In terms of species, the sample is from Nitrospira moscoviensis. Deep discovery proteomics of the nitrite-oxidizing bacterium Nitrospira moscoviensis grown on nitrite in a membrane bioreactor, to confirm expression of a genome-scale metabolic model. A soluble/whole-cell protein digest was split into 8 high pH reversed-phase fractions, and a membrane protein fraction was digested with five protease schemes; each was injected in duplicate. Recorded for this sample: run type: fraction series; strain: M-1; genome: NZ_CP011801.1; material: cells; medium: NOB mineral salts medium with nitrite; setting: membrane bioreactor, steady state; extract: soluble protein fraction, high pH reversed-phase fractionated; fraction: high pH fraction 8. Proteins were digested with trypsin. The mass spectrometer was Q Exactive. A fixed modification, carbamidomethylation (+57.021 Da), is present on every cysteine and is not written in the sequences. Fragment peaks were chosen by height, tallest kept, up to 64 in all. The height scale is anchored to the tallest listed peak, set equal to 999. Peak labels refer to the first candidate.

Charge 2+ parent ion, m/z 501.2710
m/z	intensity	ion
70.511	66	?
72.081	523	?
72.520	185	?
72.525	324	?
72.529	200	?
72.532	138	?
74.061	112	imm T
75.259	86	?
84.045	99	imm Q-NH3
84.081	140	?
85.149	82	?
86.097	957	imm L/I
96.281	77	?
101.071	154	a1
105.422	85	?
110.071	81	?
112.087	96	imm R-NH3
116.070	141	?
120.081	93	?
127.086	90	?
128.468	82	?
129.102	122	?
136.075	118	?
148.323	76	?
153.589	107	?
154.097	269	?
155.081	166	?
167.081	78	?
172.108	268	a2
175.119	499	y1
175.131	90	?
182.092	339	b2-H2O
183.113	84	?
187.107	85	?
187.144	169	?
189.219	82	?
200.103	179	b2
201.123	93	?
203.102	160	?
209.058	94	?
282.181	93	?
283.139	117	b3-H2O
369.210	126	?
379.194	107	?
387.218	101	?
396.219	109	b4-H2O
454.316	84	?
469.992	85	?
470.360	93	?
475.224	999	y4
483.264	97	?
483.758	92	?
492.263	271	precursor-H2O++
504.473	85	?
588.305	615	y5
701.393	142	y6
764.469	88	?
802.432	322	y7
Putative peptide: QATLLGQDR - very strong
PTMs: none
Calculated monoisotopic mass: 1000.5302 Da
Bonds covered: 5 of 8
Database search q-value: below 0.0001
Neutral mass: 1000.527 Da
Stretches of unproven order: Q1-A2, G6-D8